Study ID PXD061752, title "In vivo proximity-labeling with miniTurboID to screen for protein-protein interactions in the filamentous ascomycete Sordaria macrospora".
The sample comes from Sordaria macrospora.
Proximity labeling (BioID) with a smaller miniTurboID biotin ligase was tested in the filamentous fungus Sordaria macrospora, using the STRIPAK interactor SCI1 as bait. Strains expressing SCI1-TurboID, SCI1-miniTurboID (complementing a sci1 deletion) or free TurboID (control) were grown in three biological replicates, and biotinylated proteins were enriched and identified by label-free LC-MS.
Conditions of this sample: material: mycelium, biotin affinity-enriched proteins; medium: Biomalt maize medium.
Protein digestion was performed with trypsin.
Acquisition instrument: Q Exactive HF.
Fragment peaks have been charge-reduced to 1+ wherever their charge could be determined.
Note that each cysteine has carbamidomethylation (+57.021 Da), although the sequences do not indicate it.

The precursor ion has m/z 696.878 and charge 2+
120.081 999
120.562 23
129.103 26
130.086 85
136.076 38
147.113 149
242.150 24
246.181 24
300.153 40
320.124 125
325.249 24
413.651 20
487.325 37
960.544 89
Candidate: DGFLSCLLQLVK (prob. 90%)
Calculated monoisotopic mass: 1391.7483 Da; Intensity explained: 86%; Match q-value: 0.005; Protein: Uncharacterized protein (SMACR_04190, A0A8S8ZML8); Organism: Sordaria macrospora; Stretches of unproven order: D1-F3, L4-L8, Q9-L10
Peak assignments:
- 120.081: Imm-F
- 129.103: y1-H2O
- 130.086: y1-NH3
- 147.113: y1
- 242.150: internal LQ
- 246.181: y2
- 320.124: b3
- 487.325: y4